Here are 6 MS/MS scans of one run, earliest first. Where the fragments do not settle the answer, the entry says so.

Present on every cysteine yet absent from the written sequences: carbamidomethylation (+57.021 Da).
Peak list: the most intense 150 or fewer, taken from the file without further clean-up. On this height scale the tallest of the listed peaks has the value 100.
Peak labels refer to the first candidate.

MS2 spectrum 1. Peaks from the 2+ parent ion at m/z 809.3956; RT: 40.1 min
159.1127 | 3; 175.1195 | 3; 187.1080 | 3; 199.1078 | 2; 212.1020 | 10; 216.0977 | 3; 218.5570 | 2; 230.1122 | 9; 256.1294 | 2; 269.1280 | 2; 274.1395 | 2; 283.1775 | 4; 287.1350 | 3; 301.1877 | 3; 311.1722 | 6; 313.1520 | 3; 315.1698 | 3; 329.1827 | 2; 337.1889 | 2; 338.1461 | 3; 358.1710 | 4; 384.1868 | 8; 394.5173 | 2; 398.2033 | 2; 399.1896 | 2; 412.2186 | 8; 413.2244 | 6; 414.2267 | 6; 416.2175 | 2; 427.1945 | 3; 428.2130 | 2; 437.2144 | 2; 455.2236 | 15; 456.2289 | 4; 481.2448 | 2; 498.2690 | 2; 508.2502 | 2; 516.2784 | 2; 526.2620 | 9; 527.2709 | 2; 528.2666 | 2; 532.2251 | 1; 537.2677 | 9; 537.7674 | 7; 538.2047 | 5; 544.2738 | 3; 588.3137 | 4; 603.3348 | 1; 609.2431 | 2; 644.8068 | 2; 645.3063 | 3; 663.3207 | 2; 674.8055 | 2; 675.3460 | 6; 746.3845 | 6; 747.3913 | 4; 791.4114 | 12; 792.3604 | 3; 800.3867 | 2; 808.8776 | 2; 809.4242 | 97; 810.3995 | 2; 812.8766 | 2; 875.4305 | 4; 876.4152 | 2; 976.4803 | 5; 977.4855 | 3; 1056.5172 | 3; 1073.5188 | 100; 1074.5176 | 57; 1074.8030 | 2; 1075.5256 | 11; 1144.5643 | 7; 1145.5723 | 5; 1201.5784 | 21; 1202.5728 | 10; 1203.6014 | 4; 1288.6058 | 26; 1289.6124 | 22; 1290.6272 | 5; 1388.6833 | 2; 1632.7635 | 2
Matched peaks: y1 at 175.1195, y5 at 588.3137, y6 at 675.3460, y7 at 746.3845, y8 at 875.4305, y9 at 976.4803, y10 at 1073.5188, y10++ at 537.2677, y11 at 1144.5643, y12 at 1201.5784, y13 at 1288.6058, y13++ at 644.8068, b3 at 230.1122, b4 at 329.1827, b5 at 416.2175, b7 at 544.2738, y10-NH3 at 1056.5172, y10-H2O++ at 528.2666, b3-H2O at 212.1020, b4-H2O at 311.1722, b5-H2O at 398.2033, b6-H2O at 455.2236, b7-H2O at 526.2620, a4 at 301.1877, a7 at 516.2784, precursor-NH3++ at 800.3867, internal SV-CO at 159.1127, internal SV at 187.1080, internal PT at 199.1078, internal SGA at 216.0977, internal SVS-H2O at 256.1294, internal SVS at 274.1395, internal SGAP at 313.1520, internal VSGA at 315.1698, internal APTE at 399.1896, b6-H2O M+1 at 456.2289, y10++ M+1 at 537.7674, y13++ M+1 at 645.3063, y7 M+1 at 747.3913, y9 M+1 at 977.4855, y10 M+1 at 1074.5176, y10 M+2 at 1075.5256, y11 M+1 at 1145.5723, y12 M+1 at 1202.5728, y13 M+1 at 1289.6124
Hits:
- AASVSGAPTEASGEQVR as its M+1 isotope, probability 99%

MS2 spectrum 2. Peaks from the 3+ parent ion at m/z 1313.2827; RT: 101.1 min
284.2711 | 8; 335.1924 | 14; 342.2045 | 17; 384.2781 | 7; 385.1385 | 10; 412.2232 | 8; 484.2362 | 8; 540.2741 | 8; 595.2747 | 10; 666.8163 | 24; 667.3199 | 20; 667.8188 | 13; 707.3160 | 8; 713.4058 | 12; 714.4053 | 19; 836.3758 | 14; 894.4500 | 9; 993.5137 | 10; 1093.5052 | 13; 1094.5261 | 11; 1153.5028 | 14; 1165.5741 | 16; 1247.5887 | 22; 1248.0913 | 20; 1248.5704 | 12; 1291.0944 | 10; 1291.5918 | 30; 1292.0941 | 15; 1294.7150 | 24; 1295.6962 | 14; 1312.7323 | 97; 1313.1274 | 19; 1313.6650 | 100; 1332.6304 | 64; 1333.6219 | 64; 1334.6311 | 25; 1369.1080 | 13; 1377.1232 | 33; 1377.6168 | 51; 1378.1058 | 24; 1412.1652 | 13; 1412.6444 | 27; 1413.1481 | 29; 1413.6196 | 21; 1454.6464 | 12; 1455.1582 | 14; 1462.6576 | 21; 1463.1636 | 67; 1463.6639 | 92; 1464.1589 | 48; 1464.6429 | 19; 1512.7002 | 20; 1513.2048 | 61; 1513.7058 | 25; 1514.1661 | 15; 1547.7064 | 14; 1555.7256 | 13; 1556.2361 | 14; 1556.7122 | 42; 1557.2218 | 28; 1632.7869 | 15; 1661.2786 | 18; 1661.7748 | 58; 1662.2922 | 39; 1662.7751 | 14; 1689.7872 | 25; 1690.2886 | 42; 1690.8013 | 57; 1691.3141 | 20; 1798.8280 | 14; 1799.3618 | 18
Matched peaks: y3 at 335.1924, y6 at 707.3160, y7 at 836.3758, y9 at 1093.5052, y12 at 1332.6304, y12++ at 666.8163, y15 at 1632.7869, y22++ at 1247.5887, y23++ at 1291.0944, y25++ at 1377.1232, y26++ at 1412.6444, y27++ at 1463.1636, y28++ at 1512.7002, y31++ at 1661.2786, y32++ at 1689.7872, b3 at 342.2045, y27-NH3++ at 1454.6464, y29-NH3++ at 1547.7064, b5-H2O at 540.2741, b9-H2O at 894.4500, b10-H2O at 993.5137, y12++ M+1 at 667.3199, y12++ M+2 at 667.8188, y22++ M+1 at 1248.0913, y23++ M+1 at 1291.5918, y23++ M+2 at 1292.0941, y25++ M+1 at 1377.6168, y26++ M+1 at 1413.1481, y27-NH3++ M+1 at 1455.1582, y27++ M+1 at 1463.6639, y27++ M+2 at 1464.1589, y28++ M+1 at 1513.2048, y28++ M+2 at 1513.7058, y31++ M+1 at 1661.7748, y32++ M+1 at 1690.2886, y32++ M+2 at 1690.8013, y32++ M+3 at 1691.3141
Hits:
- VLESEGPLSVTAGDSPFMLN(+0.98)EESNVPAAEKEEQDSTK as its M+2 isotope, probability 75%
- VLESEGPLSVTAGDSPFMLNEESN(+0.98)VPAAEKEEQDSTK as its M+2 isotope, probability 15%

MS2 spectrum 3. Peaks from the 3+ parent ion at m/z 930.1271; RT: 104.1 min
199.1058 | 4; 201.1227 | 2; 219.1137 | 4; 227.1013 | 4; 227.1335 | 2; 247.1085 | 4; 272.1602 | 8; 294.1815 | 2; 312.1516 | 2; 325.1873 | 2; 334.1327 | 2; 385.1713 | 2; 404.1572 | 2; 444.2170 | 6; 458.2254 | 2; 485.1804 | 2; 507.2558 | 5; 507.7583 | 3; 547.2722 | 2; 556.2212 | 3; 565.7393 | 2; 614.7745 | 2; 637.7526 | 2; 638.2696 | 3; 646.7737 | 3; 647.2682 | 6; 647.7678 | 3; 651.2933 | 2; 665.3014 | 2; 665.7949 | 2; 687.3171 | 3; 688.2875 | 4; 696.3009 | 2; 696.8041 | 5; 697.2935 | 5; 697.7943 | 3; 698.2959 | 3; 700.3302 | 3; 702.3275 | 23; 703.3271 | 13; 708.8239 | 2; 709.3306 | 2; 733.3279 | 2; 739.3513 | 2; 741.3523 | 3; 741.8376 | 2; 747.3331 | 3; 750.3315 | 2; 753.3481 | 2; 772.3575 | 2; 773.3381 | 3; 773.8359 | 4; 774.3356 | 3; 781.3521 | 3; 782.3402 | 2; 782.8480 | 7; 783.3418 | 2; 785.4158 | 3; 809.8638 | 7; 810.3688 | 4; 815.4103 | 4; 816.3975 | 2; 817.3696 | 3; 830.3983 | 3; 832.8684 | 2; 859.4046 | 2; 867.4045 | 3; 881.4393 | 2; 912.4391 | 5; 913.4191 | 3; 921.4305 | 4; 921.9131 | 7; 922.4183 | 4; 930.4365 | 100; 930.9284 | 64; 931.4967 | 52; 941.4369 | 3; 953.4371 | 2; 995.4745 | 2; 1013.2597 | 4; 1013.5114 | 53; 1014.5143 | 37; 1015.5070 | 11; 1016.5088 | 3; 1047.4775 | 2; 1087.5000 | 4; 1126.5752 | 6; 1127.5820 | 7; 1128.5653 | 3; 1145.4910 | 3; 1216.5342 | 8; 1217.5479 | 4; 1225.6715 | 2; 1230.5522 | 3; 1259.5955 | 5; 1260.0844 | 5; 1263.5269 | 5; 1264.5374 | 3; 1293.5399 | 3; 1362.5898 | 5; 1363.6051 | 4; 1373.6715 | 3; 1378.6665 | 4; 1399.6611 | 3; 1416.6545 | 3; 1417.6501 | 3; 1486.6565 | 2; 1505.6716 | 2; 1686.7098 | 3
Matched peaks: y6 at 702.3275, y7 at 815.4103, y9 at 1013.5114, y9++ at 507.2558, y10 at 1126.5752, y11 at 1225.6715, b3 at 272.1602, b11 at 1230.5522, b13 at 1416.6545, b13++ at 708.8239, b14++ at 782.3402, y2-NH3 at 201.1227, y4-H2O at 458.2254, y17-H2O++ at 921.4305, b8-NH3 at 912.4391, b13-NH3 at 1399.6611, b13-NH3++ at 700.3302, b14-H2O++ at 773.3381, b14-NH3++ at 773.8359, internal PVD at 312.1516, internal PEEEA at 556.2212, y9++ M+1 at 507.7583, y6 M+1 at 703.3271, b13++ M+1 at 709.3306, b14-NH3++ M+1 at 774.3356, y9 M+1 at 1014.5143, y10 M+1 at 1127.5820, b13 M+1 at 1417.6501
Hits:
- VATPVDW(+31.99)KEGDSVM(+15.99)VLPTIPEEEAK, probability 35%
- none of these, probability 65%

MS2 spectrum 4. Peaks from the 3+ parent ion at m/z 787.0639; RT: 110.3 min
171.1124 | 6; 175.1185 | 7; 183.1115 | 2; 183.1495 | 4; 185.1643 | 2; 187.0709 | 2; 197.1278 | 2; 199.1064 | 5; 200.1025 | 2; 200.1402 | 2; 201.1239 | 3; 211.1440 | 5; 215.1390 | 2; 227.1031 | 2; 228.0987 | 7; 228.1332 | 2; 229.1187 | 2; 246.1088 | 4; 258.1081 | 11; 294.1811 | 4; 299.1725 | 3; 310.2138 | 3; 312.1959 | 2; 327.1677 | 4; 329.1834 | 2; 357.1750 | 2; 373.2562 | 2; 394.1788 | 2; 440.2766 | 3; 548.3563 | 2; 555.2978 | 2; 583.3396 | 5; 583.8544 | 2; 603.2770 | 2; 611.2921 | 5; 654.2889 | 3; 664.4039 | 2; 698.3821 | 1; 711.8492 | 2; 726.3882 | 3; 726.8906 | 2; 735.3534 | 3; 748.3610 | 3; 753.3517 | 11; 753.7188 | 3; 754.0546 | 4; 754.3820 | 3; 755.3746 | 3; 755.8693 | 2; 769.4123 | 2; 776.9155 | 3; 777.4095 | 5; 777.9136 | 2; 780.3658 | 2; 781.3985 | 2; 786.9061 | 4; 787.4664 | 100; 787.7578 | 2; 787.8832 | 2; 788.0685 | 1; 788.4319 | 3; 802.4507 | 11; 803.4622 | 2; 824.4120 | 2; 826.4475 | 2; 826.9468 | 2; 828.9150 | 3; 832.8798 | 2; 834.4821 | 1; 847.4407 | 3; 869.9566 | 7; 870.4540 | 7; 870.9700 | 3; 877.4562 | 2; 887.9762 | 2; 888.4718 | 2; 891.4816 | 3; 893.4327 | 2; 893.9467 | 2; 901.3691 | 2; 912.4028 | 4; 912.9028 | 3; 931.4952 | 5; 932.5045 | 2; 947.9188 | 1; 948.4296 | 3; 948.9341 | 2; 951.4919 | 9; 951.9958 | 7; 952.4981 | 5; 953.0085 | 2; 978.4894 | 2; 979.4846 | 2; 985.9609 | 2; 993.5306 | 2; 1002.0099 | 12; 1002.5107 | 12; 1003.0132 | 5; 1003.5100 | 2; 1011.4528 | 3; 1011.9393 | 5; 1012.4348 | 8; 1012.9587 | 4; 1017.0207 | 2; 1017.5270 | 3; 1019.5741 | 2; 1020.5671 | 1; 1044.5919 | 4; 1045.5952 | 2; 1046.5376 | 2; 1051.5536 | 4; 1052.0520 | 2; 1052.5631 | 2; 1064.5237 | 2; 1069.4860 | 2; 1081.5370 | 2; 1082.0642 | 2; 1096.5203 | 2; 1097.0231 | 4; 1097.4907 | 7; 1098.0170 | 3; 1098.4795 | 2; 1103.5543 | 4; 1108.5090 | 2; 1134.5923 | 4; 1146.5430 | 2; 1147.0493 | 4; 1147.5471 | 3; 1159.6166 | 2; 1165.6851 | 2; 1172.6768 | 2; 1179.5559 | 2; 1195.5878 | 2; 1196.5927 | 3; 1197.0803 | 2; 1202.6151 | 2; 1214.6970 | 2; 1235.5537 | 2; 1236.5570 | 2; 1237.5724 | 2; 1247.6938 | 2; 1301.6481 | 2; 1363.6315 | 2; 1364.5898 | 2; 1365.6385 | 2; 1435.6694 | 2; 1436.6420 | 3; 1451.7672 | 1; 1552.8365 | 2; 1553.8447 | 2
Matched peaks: y1 at 175.1185, y4 at 548.3563, y7 at 891.4816, y8 at 1019.5741, y9 at 1134.5923, y10 at 1247.6938, y12 at 1451.7672, y12++ at 726.3882, y13 at 1552.8365, y13++ at 776.9155, y14++ at 826.4475, y15++ at 869.9566, y16++ at 951.4919, y17++ at 1002.0099, y18++ at 1051.5536, b3 at 258.1081, b4 at 357.1750, b6-H2O at 603.2770, a4 at 329.1834, precursor-NH3+++ at 781.3985, y12++ M+1 at 726.8906, y14++ M+1 at 826.9468, y15++ M+1 at 870.4540, y16++ M+1 at 951.9958, y16++ M+2 at 952.4981, y17++ M+1 at 1002.5107, y17++ M+2 at 1003.0132, y17++ M+3 at 1003.5100, y18++ M+1 at 1052.0520, y13 M+1 at 1553.8447
Hits:
- AGEVTYSVTGFLDKNNDLLFR, probability 99%

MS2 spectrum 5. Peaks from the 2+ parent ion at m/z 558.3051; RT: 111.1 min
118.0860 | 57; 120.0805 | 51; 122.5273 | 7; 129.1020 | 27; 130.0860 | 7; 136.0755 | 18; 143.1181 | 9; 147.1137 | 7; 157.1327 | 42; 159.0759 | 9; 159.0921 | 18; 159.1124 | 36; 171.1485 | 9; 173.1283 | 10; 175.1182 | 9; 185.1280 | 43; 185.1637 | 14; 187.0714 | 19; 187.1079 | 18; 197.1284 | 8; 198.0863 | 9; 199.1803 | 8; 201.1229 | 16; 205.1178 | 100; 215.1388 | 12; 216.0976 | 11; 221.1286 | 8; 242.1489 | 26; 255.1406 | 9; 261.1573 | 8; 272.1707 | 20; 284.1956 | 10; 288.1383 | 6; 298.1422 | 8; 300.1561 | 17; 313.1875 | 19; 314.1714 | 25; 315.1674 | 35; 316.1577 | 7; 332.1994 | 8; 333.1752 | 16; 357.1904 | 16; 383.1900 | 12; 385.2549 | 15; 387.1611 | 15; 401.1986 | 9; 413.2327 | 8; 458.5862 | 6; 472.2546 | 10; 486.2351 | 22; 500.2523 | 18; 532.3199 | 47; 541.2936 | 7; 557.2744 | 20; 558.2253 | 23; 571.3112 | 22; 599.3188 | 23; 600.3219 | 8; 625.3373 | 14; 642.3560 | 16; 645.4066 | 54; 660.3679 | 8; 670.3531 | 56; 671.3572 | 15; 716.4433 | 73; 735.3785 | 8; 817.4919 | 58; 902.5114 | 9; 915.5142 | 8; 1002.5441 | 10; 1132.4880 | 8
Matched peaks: y1 at 118.0860, y2 at 205.1178, y3 at 333.1752, b2 at 185.1280, b3 at 314.1714, b4 at 500.2523, b5 at 599.3188, b6 at 670.3531, y2-H2O at 187.1079, y3-H2O at 315.1674, a2 at 157.1327, a4 at 472.2546, a6 at 642.3560, internal VAI at 284.1956, internal AIQ at 313.1875, internal WVA at 357.1904, internal AEWV at 486.2351, immonium W at 159.0921, b5 M+1 at 600.3219, b6 M+1 at 671.3572
Hits:
- LAEWVAIQSV, probability 99%

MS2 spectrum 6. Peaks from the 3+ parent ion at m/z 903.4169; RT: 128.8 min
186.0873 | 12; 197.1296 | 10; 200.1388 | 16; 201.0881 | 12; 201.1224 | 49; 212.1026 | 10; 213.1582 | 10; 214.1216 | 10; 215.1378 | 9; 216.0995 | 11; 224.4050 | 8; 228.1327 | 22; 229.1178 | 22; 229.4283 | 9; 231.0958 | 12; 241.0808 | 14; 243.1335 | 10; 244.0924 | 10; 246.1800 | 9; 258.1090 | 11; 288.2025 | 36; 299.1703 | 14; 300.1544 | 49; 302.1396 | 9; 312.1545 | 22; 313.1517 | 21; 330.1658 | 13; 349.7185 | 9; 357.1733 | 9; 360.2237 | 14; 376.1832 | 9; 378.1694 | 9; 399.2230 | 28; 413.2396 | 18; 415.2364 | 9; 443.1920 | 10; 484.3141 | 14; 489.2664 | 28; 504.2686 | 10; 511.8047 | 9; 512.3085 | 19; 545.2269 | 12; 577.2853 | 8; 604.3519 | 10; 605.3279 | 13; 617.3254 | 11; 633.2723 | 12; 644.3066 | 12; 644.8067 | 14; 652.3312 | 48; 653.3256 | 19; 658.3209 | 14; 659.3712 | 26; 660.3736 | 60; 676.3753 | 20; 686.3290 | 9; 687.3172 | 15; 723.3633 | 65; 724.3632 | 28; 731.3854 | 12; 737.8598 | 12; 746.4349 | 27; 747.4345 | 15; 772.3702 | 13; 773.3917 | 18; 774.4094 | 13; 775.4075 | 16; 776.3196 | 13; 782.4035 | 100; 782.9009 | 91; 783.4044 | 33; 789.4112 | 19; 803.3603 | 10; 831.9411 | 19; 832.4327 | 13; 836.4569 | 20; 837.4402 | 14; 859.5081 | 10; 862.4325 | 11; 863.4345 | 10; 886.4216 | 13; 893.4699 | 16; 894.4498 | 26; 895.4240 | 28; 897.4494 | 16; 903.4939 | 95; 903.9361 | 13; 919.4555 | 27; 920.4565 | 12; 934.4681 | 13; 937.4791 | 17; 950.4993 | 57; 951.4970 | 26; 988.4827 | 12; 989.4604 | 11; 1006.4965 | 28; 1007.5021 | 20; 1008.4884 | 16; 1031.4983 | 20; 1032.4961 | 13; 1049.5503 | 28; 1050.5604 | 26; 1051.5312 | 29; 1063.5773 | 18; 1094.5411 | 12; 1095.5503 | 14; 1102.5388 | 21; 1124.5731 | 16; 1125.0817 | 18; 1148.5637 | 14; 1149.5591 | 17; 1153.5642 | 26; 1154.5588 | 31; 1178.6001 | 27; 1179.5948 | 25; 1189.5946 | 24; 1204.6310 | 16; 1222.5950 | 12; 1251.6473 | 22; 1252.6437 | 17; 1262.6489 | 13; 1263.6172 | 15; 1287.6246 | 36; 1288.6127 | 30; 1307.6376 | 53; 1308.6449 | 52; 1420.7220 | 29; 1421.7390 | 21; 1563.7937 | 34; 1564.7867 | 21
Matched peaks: y2 at 288.2025, y4 at 504.2686, y5 at 605.3279, y6 at 676.3753, y7 at 862.4325, y8 at 919.4555, y9 at 1006.4965, y10 at 1153.5642, y10++ at 577.2853, b2 at 186.0873, y6-NH3++ at 330.1658, y9-H2O at 988.4827, y9-NH3 at 989.4604, y7 M+1 at 863.4345, y8 M+1 at 920.4565, y9 M+1 at 1007.5021, y10 M+1 at 1154.5588
Hits:
- QGSFDGGDQGLLNTYFSGWATTDIR as its M+2 isotope, probability 80%
- QGSFDGGDQGLLN(+0.98)TYFSGWATTDIR as its M+1 isotope, probability 5%
- none of these, probability 15%

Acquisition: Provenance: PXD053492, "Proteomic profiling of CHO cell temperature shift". Taxonomy: Cricetulus griseus. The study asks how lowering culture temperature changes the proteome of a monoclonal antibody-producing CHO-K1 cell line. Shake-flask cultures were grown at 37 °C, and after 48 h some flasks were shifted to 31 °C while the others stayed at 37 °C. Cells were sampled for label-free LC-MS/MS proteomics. The sample: strain: CHO-K1 (monoclonal antibody producing); material: cells; medium: SFM-II; treatment: temperature shift to 31 °C. Protease used: trypsin. How were the spectra acquired? On Orbitrap Eclipse, using HCD.